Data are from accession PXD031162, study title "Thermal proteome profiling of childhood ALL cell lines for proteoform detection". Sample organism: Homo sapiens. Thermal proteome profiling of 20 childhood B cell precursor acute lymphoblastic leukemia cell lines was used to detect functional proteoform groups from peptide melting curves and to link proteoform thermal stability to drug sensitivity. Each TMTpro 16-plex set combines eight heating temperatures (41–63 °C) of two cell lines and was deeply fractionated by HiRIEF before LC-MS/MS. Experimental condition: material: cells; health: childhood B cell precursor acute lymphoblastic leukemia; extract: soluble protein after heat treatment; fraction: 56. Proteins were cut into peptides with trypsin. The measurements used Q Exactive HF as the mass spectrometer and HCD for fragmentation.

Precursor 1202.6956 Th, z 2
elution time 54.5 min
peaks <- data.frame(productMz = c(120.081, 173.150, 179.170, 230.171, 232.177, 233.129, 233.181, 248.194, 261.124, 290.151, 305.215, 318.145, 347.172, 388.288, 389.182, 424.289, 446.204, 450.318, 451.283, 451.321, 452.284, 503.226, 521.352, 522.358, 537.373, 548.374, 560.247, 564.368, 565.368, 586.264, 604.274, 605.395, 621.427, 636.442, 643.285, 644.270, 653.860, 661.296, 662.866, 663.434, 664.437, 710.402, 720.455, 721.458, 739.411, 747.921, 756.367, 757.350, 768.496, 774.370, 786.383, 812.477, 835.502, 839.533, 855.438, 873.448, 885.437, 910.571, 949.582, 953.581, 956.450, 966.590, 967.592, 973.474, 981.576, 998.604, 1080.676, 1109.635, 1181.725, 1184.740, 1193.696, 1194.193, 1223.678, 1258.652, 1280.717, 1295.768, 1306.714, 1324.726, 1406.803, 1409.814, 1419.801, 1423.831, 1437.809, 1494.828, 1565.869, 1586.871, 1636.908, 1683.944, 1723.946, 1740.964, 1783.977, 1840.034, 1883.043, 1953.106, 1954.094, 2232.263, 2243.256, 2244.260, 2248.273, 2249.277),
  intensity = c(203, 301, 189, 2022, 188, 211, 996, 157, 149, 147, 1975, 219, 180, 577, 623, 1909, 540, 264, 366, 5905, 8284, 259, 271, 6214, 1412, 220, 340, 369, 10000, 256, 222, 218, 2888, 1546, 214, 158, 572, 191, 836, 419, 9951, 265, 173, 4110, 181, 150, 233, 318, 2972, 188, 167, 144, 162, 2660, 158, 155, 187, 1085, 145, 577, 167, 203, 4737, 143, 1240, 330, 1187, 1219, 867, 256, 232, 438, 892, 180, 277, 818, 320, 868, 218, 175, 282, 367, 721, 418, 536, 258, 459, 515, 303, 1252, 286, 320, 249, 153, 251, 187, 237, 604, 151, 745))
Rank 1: [TMTpro]-FLVGPYQNTIGAAFVAK[TMTpro]
Match confidence: near certain
Runners-up: n/a
Elemental formula: C102[13C]14H180N22[15N]4O28
Calculated mass: 2403.3811 Da
Mass error: -1.9 ppm
Explained intensity: 84%
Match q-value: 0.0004
Taxon: Homo sapiens
Measured neutral mass: 2403.377 Da
Residues the ladder does not order: P5-Y6
Annotation: y1 (451.321), y2 (522.358), y3 (621.427), y4 (768.496), y5 (839.533), y6 (910.571), y7 (967.592), y8 (1080.676), y9 (1181.725), y10 (1295.768), y11 (1423.831), y13 (1683.944), y14 (1740.964), y15 (1840.034), y16 (1953.106), b1 (452.284), b2 (565.368), b3 (664.437), b4 (721.458), b6 (981.576), b7 (1109.635), b8 (1223.678), b9 (1324.726), b10 (1437.809), b11 (1494.828), b12 (1565.869), b13 (1636.908), b14 (1783.977), b15 (1883.043), b16 (1954.094), y11-NH3 (1406.803), y14-NH3 (1723.946), b9-H2O (1306.714), b10-H2O (1419.801), a1 (424.289), a2 (537.373), a3 (636.442), a6 (953.581), a10 (1409.814), parent-H2O++ (1193.696), parent-NH3++ (1194.193), int. PY-CO (233.129), int. PY (261.124), int. AAF (290.151), int. GPY (318.145), int. GAAF (347.172), int. PYQ (389.182), int. GPYQ (446.204), int. PYQN (503.226), int. PYQNT (604.274), immonium F (120.081), whole tag (305.215)